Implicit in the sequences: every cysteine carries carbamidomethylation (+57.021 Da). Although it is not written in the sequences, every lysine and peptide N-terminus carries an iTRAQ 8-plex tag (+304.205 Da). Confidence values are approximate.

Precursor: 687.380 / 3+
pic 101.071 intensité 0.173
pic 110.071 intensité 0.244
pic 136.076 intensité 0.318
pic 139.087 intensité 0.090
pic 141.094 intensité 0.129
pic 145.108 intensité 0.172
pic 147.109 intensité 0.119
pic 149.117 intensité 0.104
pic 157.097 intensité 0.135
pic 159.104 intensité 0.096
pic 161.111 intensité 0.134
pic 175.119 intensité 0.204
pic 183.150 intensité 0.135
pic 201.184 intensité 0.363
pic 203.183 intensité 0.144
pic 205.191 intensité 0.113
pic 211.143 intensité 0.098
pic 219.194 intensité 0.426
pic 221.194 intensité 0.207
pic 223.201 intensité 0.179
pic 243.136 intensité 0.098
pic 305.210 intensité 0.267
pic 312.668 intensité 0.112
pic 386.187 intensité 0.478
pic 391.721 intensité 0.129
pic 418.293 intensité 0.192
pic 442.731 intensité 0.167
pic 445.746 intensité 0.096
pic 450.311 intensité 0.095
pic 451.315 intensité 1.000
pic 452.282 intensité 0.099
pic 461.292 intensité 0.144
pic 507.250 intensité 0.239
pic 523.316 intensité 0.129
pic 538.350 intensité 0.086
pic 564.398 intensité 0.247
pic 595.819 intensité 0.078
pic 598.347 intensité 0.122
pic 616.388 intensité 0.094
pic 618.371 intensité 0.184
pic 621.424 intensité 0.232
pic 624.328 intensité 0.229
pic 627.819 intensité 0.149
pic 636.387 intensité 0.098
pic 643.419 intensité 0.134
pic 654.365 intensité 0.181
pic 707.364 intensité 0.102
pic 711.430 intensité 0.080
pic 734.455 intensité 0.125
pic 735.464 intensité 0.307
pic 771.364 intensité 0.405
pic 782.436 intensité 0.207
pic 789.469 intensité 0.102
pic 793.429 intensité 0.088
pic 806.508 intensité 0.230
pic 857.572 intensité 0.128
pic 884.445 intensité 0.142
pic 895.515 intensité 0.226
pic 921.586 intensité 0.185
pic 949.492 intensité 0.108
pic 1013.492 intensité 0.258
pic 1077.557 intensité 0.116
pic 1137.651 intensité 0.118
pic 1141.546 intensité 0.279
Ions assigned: imm Q = 101.071, tag ion = 305.210, y1 = 451.315, y2 = 564.398, y3 = 621.424, b3 = 624.328, y9-H2O²⁺ = 636.387, b4-CH4SO = 707.364, y4 = 735.464, b4 = 771.364, y5-NH3 = 789.469, y5 = 806.508, b5 = 884.445, b6-CH4SO = 949.492, b6 = 1013.492, b7 = 1141.546
Assignment: TM[+15.9949]AM[+15.9949]LEQLANGIK
P(correct): 0.99
Could also be: none in contention
PTMs: oxidation on M2 and oxidation on M4; Formula: C74[13C]14H154N22[15N]2O27S2; Calculated monoisotopic mass: 2059.1267 Da; Backbone bonds with an ion: 10 of 12; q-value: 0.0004; Residues the ladder does not order: T1-A3

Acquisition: The sample is from Phaeodactylum tricornutum. The proteins were cleaved with trypsin. MS used: LTQ Orbitrap Velos.